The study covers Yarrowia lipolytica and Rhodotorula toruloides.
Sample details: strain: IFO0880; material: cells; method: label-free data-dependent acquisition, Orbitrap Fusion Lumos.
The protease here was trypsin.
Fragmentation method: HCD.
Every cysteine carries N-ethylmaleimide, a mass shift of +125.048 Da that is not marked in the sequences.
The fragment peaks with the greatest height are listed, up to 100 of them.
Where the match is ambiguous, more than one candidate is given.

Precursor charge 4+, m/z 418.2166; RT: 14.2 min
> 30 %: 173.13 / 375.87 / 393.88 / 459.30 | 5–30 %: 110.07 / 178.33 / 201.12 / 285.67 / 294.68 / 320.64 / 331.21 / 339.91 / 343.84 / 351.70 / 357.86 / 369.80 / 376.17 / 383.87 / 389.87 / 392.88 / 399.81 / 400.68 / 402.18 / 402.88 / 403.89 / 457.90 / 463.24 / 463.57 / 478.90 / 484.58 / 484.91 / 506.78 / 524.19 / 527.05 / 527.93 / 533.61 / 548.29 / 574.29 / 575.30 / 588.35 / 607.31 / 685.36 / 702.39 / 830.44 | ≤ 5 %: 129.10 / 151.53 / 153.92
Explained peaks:
459.30 → y_4
588.35 → y_5
294.68 → y_5^2
702.39 → y_6
351.70 → y_6^2
830.44 → y_7
607.31 → y_10^2
201.12 → b_2
129.10 → y_1-H2O
285.67 → y_5-H2O^2
685.36 → y_6-NH3
173.13 → a_2
110.07 → immonium H
First choice: SLQQHM(ox)VQNEGVRK (prob. 0.90)
Molecular formula: C68H116N24O23S; Error: +0.4 ppm; Matched intensity: 37%